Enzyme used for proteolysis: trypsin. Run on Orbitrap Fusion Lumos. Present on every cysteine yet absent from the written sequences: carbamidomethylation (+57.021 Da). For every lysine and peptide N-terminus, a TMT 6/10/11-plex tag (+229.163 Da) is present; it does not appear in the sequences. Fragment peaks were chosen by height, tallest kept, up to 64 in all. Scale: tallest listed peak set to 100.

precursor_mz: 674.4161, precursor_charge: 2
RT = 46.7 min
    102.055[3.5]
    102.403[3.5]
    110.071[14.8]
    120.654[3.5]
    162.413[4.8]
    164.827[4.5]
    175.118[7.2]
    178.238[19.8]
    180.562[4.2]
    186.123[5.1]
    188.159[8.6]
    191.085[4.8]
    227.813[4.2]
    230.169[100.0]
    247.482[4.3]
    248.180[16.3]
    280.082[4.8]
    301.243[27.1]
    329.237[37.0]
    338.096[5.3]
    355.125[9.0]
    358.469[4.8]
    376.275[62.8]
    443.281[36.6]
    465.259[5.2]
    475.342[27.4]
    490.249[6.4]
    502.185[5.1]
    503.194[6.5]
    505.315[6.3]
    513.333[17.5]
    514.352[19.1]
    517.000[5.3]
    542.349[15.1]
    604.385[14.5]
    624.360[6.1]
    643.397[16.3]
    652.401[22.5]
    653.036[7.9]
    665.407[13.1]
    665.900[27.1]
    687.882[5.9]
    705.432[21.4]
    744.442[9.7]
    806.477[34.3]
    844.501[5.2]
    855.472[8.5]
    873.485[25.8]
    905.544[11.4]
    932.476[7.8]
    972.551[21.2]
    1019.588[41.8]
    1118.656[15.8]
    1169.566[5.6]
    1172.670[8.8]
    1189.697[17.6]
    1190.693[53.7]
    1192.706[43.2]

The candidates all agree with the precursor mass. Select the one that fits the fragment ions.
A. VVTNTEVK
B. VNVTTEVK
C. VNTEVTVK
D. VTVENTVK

Select B (VNVTTEVK). b and y ions matched to peaks: 10 for A, 14 for B, 8 for C and 6 for D.

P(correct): 99%
Peak assignments:
- cleaved tag, 230.169
- y1, 376.275
- y7, 1019.588
- b1, 329.237
- b2, 443.281
- y5, 806.477
- y2, 475.342
- precursor-NH3^2, 665.900
- a1, 301.243
- b6, 873.485
- y4, 705.432
- b7, 972.551
- a3, 514.352
- b4, 643.397
- b3, 542.349
- y3, 604.385
- precursor-H2O^2, 665.407
- y6, 905.544
- b5, 744.442
- b6-H2O, 855.472
- immonium E, 102.055